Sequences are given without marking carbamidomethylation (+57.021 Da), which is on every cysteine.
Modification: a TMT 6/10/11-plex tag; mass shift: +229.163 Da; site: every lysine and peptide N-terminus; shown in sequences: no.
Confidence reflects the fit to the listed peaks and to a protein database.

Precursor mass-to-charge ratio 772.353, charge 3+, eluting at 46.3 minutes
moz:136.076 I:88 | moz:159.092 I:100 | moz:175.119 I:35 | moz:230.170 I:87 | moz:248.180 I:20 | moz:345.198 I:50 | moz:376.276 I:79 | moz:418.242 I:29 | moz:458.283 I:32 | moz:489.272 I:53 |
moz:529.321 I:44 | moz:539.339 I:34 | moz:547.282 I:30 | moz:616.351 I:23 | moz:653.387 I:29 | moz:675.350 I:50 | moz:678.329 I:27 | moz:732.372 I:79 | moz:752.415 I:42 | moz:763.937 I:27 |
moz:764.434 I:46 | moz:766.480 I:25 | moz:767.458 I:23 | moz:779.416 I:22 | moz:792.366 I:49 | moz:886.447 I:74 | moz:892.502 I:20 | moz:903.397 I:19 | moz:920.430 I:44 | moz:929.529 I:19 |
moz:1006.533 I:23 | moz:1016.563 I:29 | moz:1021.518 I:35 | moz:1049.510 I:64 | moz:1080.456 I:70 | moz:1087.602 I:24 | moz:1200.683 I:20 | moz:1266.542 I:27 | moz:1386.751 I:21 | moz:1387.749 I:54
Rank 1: CVWGPGYWCQNMETAAR
Estimated confidence: secure
Not ruled out: none found
Modified residues: only the fixed ones
Elemental formula: C98[13C]4H148N27[15N]O28S3
Calculated monoisotopic mass: 2314.0285 Da
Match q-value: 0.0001
Protein match: Prosaposin (Psap, A0ABZ3NN69)
Species: Rattus norvegicus
Measured neutral mass: 2314.037 Da
Stretches of unproven order: C1-V2, P5-G6, T14-A16
Peaks accounted for: 159.092: imm(W), 136.076: imm(Y), 230.170: intact tag, 732.372: b4, 886.447: b6, 1080.456: y9, 1049.510: b7, 489.272: b2, 675.350: b3, 792.366: y7, 920.430: y8, 175.119: y1, 1021.518: a7, 547.282: y5, 418.242: y4, 1266.542: y10, 678.329: y6, 903.397: y8-NH3
Likely also present: DLASYLNYK (2+), giving 376.276: y1, 458.283: b2, 529.321: b3, 539.339: y2, 616.351: b4, 653.387: y3, 779.416: b5, 892.502: b6, 929.529: y5, 1016.563: y6, 1087.602: y7, 1200.683: y8

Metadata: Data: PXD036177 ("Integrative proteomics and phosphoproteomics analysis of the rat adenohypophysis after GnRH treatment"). The biological material was derived from Rattus norvegicus. Experimental condition: material: adenohypophysis; multiplexed conditions: negative control and GnRH (gonadorelin) treated. Proteins were cut into peptides with trypsin. Fragmentation: HCD; instrument: Q Exactive HF.